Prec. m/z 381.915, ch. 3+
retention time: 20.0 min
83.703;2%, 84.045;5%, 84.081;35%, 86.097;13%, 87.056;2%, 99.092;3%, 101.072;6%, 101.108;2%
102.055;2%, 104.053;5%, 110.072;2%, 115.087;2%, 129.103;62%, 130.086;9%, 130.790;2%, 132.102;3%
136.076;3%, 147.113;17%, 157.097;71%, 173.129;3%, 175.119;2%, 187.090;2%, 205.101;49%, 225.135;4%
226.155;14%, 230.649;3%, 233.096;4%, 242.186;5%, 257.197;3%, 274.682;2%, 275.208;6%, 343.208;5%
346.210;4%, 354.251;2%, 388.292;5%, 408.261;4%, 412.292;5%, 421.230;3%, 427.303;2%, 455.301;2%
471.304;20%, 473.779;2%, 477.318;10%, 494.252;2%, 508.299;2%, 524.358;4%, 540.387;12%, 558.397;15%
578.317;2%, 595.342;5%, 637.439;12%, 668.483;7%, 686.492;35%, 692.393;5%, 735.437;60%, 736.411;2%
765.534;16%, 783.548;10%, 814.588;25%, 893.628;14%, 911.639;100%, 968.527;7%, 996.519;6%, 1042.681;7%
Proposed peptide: TMPKKGILKK
Confidence in the match: 99%
Also possible: none
Intensity explained: 55%
Bonds covered: 8 of 9
Source protein: NUAK family SNF1-like kinase 1 (NUAK1, O60285)
Residues: 461-470
Protein's organism: Homo sapiens
Observed mass: 1142.723 Da
Residues whose order the peaks leave open: G6-I7
Peaks accounted for:
mz,ion
84.08,Imm-K-NH3
86.10,Imm-L/I
101.11,Imm-K
104.05,Imm-M
129.10,y1-H2O
130.09,y1-NH3
147.11,y1
205.10,a2
233.10,b2
257.20,y2-H2O
275.21,y2
354.25,internal PKK
388.29,y3
412.29,internal KGIL
427.30,internal KKGI
524.36,internal PKKGI
558.40,y5
637.44,internal PKKGIL
686.49,y6
814.59,y7
911.64,y8
1042.68,y9

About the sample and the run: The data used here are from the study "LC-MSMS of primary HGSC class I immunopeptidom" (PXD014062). Source species: Homo sapiens. Sample conditions: material: ovarian tumor tissue; clinical group: high-grade serous ovarian carcinoma; extract: MHC class I immunoprecipitated peptides (W6/32). No protease was used to prepare these peptides. What were the spectra measured on? Q Exactive HF.